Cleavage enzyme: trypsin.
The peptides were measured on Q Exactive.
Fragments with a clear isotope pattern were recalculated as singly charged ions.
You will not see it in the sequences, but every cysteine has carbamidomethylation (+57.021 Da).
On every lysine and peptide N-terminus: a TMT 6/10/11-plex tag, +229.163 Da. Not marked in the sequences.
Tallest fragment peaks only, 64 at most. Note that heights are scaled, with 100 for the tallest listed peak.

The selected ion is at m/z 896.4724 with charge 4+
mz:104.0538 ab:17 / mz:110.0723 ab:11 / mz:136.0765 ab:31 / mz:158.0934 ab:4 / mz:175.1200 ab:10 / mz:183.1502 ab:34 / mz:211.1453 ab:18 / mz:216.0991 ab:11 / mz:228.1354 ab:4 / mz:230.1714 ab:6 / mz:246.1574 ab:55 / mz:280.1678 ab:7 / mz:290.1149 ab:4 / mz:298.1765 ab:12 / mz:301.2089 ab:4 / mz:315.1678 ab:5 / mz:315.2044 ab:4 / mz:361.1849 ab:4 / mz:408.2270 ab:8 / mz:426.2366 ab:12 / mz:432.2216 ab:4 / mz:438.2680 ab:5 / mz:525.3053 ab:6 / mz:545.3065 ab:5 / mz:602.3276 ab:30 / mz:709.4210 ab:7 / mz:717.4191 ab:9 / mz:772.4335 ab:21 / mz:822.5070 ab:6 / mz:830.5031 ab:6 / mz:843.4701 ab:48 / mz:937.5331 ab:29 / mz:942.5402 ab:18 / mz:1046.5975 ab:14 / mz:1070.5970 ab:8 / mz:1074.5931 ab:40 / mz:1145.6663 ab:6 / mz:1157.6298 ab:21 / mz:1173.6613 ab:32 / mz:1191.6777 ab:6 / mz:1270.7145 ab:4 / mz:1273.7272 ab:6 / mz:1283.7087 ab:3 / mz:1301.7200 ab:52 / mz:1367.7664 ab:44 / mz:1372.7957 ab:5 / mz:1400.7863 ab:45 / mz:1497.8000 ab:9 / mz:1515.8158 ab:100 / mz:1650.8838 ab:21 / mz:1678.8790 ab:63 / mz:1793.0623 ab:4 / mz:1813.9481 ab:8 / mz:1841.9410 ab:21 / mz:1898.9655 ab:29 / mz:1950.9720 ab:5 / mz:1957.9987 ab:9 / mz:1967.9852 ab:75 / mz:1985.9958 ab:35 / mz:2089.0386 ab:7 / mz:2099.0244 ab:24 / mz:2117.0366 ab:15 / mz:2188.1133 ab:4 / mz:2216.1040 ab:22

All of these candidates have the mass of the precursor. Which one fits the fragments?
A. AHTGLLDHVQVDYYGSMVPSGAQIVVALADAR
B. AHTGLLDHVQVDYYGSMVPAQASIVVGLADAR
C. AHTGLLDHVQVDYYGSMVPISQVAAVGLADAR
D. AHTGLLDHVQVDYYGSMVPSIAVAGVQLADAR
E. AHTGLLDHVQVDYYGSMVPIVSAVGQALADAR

Option C: AHTGLLDHVQVDYYGSMVPISQVAAVGLADAR. The number of matched b and y ions is 23 for A, 24 for B, 29 for C, 25 for D and 24 for E.

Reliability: 0.99
Marked peaks: 104.0538 (M immonium); 110.0723 (H immonium); 136.0765 (Y immonium); 158.0934 (y1-NH3); 175.1200 (y1); 183.1502 (int(PI-CO)); 211.1453 (int(PI)); 216.0991 (int(SQ)); 228.1354 (int(VQ)); 230.1714 (whole tag); 246.1574 (y2); 280.1678 (int(PIS-H2O)); 298.1765 (int(PIS)); 301.2089 (b1); 315.1678 (int(SQV)); 361.1849 (y3); 426.2366 (int(PISQ)); 432.2216 (y4); 438.2680 (b2); 525.3053 (int(PISQV)); 545.3065 (y5); 602.3276 (y6); 709.4210 (b5); 772.4335 (y8); 822.5070 (b6); 843.4701 (y9); 937.5331 (b7); 942.5402 (y10); 1046.5975 (a8); 1070.5970 (y11); 1074.5931 (b8); 1145.6663 (a9); 1157.6298 (y12); 1173.6613 (b9); 1270.7145 (y13); 1273.7272 (a10); 1283.7087 (b10-H2O); 1301.7200 (b10); 1367.7664 (y14); 1372.7957 (a11); 1400.7863 (b11); 1497.8000 (b12-H2O); 1515.8158 (b12); 1650.8838 (a13); 1678.8790 (b13); 1813.9481 (a14); 1841.9410 (b14); 1898.9655 (b15); 1957.9987 (a16); 1967.9852 (b16-H2O); 1985.9958 (b16); 2089.0386 (a17); 2099.0244 (b17-H2O); 2117.0366 (b17); 2188.1133 (a18); 2216.1040 (b18)